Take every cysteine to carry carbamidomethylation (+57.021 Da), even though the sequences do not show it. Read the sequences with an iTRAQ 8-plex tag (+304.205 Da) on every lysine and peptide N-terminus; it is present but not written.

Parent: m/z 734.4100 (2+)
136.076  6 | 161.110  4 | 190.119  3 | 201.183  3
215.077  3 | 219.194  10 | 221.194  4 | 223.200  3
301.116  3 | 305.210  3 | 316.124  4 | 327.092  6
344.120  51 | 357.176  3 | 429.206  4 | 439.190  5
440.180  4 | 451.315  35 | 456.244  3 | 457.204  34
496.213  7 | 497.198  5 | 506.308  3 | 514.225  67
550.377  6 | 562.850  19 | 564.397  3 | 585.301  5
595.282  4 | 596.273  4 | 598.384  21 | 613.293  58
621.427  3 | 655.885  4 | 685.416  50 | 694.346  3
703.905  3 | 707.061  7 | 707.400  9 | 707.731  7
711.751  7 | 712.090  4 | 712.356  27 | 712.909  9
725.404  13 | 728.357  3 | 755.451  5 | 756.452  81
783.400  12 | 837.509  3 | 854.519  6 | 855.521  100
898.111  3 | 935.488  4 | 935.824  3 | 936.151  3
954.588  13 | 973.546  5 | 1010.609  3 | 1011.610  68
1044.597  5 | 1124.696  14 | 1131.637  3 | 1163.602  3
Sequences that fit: {"FMEAFSK": 0.65}
Observed mass: 1466.805 Da
Matched peaks: y1 +K (451.315), y3 +FS (685.416), y4 +A (756.452), b3 +FME (712.356), b4 +A (783.400), b3-H2O (694.346), p-H2O^2 (725.404), intact tag (305.210)

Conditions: In terms of species, the sample is from Phaeodactylum tricornutum. For digestion, trypsin was used. Run on LTQ Orbitrap Velos.